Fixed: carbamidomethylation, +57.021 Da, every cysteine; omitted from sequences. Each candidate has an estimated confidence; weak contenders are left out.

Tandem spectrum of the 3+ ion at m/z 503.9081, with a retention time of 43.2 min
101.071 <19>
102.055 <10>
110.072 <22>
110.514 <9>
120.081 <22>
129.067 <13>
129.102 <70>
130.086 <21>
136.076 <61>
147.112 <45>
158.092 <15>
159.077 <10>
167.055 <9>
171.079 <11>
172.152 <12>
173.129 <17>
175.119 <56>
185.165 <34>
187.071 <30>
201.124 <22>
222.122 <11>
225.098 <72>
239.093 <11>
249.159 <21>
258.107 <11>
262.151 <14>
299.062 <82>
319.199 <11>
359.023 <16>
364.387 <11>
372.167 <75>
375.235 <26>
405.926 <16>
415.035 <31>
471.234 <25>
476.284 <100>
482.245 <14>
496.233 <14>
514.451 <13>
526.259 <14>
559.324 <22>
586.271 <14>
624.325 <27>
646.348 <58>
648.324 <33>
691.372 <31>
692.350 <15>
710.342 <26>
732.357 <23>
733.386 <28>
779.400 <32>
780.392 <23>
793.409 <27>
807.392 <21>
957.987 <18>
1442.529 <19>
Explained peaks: 476.284 -> y4, 372.167 -> b3, 225.098 -> b2, 646.348 -> y6-CH4SO, 175.119 -> y1, 733.386 -> y7-CH4SO, 375.235 -> y3, 471.234 -> b4, 120.081 -> immonium F, 110.072 -> immonium H, 559.324 -> y5-CH4SO, 101.071 -> immonium Q, 158.092 -> y1-NH3, 262.151 -> y2
Likeliest peptide: SHFVNQSSM[+15.9949]TLSR
Certainty: high
Molecular formula: C62H100N20O22S
Mass error: -1.1 ppm
Explained intensity: 37%
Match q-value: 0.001
Observed mass: 1508.702 Da
Stretches of unproven order: S1-H2, N5-M9

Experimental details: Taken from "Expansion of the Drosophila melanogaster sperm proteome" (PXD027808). Species sampled: Drosophila melanogaster. Experimental condition: strain: w1118; material: sperm from seminal vesicles; time: 7 days old; medium: cornmeal medium. Protein cleavage by trypsin. The instrument used was Q Exactive.